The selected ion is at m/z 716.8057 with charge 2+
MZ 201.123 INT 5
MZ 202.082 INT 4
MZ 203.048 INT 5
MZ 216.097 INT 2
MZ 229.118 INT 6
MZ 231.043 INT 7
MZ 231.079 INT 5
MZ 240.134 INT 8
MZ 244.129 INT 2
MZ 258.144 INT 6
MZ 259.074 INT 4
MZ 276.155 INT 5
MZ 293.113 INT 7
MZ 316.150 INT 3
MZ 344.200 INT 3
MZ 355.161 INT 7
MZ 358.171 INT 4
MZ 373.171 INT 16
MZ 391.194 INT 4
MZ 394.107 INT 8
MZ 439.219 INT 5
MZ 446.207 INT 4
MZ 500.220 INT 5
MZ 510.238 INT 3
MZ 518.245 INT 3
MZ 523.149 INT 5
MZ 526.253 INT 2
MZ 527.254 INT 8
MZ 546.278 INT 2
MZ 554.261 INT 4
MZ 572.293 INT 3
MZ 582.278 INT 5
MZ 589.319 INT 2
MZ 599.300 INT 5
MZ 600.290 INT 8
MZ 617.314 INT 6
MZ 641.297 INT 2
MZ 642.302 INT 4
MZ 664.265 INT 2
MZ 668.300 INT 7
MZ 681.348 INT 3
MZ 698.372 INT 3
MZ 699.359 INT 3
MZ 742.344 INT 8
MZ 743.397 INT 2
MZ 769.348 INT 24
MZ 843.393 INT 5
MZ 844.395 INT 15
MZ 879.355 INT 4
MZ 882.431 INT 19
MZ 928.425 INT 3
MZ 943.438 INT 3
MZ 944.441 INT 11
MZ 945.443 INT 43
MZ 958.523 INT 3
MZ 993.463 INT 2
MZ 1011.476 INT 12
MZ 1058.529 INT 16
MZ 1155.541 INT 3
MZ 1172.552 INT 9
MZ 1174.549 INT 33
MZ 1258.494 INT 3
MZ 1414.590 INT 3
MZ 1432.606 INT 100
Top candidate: M(ox)E(-h2o)YEITNYSER
Assignment confidence: 0.90
Modifications: oxidation on M1 and dehydration on E2 | Chemical formula: C61H89N15O23S | Monoisotopic mass: 1431.5976 Da | Backbone bonds with an ion: 8 of 10 | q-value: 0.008 | From protein: Acetyl-CoA carboxylase (ACC1, Q00955) | Residues the ladder does not order: M1-E2, S9-E10
Explained peaks: 231.079: a2, 259.074: b2, 391.194: y3, 554.261: y4, 664.265: b5, 668.300: y5, 769.348: y6, 879.355: b7, 882.431: y7, 993.463: y8-H2O, 1011.476: y8, 1174.549: y9, 1258.494: b10, 1432.606: prec

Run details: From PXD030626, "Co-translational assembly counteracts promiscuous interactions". The sample comes from Saccharomyces cerevisiae. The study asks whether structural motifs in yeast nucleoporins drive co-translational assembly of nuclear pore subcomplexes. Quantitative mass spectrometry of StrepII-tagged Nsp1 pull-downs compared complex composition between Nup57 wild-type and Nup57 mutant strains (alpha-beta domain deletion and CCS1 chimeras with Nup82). Cleavage enzyme: trypsin. Spectrometer: Orbitrap Fusion Lumos. Where isotope peaks gave a fragment's charge, it was converted to its singly charged m/z.